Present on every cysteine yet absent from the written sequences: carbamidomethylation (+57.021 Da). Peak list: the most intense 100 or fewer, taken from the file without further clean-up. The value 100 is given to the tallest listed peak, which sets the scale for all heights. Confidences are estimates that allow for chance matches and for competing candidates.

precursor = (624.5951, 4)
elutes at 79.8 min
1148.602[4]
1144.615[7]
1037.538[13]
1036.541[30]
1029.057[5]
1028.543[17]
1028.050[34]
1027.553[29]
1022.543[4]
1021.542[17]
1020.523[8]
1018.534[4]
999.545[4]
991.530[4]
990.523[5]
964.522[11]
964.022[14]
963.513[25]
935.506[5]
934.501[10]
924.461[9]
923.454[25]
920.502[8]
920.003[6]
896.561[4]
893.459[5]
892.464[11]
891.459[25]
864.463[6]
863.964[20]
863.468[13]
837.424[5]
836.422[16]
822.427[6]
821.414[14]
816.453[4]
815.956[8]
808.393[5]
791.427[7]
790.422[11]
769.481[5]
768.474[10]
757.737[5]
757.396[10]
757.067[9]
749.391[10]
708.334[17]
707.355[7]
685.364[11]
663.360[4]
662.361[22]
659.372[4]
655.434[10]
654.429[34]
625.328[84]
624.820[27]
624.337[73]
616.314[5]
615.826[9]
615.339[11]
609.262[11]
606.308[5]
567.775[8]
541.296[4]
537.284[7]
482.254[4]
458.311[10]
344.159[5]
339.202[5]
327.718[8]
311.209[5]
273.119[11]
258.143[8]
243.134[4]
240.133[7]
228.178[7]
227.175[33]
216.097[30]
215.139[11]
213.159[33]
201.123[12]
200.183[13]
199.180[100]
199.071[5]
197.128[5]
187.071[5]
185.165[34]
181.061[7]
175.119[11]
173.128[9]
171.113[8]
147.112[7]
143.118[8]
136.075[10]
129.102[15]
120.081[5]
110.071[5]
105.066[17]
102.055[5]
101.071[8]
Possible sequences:
1. LISQGASITIDRDNDKNPVVALR (firm)
Modified residues: none | Chemical formula: C106H183N33O36 | Mass error: +0.4 ppm | Backbone bonds with an ion: 10 of 22 | Precursor neutral mass: 2494.351 Da
Ion assignments:
* 199.180 = a2
* 654.429 = y6
* 1028.050 = y19^2+ 13C
* 227.175 = b2
* 216.097 = int GAS
* 1027.553 = y19^2+
* 963.513 = y17^2+
* 863.964 = y15^2+ 13C
* 1028.543 = y19^2+ 13C2
* 964.022 = y17^2+ 13C
* 200.183 = a2 13C
* 863.468 = y15^2+
* 175.119 = y1
* 273.119 = int SQG
* 685.364 = y19^3+
* 964.522 = y17^2+ 13C2
* 458.311 = y4
* 655.434 = y6 13C
* 768.474 = y7
* 757.396 = y21^3+ 13C
* 757.067 = y21^3+
* 327.718 = y6^2+
* 920.502 = y16^2+ 13C
* 101.071 = imm Q
* 228.178 = b2 13C
* 920.003 = y16^2+
* 864.463 = y15^2+ 13C2
* 344.159 = int SQGA
* 990.523 = y18-NH3^2+
* 769.481 = y7 13C
* 757.737 = y21^3+ 13C2
* 896.561 = y8
* 482.254 = b5-NH3
* 1018.534 = y19-H2O^2+
Probable second peptide in the scan: LVLSSSPGGYLR, 2+, precursor 624.85. Ions: b2 213.159, y6 662.361, y7 749.391, y8 836.422, y9 923.454, y10 1036.541

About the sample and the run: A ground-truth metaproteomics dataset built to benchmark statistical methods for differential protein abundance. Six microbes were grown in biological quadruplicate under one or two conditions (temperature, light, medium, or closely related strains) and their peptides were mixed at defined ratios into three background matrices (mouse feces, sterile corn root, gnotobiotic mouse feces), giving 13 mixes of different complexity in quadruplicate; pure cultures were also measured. The peptides come from proteins digested with trypsin. Setup: Orbitrap Exploris 480, HCD.